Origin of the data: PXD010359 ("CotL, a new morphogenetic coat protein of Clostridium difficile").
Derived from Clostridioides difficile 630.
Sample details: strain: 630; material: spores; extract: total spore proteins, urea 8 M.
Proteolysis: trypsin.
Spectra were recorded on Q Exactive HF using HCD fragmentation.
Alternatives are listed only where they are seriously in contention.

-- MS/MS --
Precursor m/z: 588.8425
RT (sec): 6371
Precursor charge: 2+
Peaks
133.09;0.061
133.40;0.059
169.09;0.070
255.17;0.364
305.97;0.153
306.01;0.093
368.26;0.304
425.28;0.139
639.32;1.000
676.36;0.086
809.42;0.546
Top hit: (fo)-ILLGIPFYGR
Posterior probability: 0.40
Interpreted peaks: y5 (639.32), y7 (809.42), b2 (255.17), b3 (368.26), b4 (425.28)